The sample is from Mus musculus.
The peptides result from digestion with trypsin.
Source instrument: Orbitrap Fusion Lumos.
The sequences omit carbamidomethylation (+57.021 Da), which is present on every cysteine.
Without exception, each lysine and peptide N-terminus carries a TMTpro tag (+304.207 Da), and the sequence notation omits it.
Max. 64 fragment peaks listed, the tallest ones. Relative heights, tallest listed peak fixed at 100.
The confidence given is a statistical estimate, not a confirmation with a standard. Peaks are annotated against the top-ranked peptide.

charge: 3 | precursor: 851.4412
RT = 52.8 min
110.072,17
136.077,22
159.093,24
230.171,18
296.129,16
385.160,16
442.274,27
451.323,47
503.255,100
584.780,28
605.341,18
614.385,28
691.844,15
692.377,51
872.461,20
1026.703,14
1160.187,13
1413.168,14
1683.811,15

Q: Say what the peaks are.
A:
imm H 110.072
imm Y 136.077
imm W 159.093
b1+ 442.274
y1+ 451.323
b6++ 503.255
b7++ 584.780
b2+ 605.341
y2+ 614.385
b3+ 692.377
y4+ 872.461

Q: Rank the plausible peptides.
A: {"HYSPTDYVNWLEEYK": "near certain"}

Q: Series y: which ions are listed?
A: y1, y2 and y4.